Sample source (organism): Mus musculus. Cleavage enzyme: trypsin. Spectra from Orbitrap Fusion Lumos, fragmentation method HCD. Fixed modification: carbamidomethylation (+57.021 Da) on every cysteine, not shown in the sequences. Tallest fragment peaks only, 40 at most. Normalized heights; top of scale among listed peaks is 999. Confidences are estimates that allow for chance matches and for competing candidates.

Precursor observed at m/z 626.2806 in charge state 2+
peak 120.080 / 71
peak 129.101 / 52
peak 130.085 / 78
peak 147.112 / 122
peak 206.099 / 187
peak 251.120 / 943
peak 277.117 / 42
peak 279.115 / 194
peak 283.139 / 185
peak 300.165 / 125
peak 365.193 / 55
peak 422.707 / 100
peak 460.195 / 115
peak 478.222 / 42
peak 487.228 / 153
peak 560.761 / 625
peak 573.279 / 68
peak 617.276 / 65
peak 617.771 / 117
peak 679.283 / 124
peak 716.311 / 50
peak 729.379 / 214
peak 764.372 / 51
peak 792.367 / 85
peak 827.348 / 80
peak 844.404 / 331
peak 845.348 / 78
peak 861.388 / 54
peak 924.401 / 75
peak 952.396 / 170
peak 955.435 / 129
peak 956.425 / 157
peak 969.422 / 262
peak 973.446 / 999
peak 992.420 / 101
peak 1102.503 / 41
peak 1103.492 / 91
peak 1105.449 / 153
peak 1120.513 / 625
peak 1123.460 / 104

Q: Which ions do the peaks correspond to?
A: immonium F (120.080), y1-H2O (129.101), y1-NH3 (130.085), y1 (147.112), a2 (251.120), int FE (277.117), b2 (279.115), y2-NH3 (283.139), y2 (300.165), y5²⁺ (365.193), y6²⁺ (422.707), y3 (460.195), y7-H2O²⁺ (478.222), y7²⁺ (487.228), y8²⁺ (560.761), y4 (573.279), precursor-H2O²⁺ (617.276), precursor-NH3²⁺ (617.771), b5 (679.283), y5 (729.379), a6 (764.372), b6 (792.367), y6 (844.404), a7 (924.401), b7 (952.396), y7-H2O (955.435), y7-NH3 (956.425), y7 (973.446), y8-H2O (1102.503), y8-NH3 (1103.492), b8 (1105.449), y8 (1120.513)

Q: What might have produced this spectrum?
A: MFEDRLCH[+15.9949]K
Chance of being right: 90%

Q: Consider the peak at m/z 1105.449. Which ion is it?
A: Peak at m/z 1105.449, assigned b8: the first 8 residues (MFEDRLCH), charge 1+.

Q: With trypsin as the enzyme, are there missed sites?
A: The count is 1, after R5.

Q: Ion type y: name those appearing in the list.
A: y1, y2, y3, y4, y5, y6, y7 and y8.

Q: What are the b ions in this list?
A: b2, b5, b6, b7 and b8.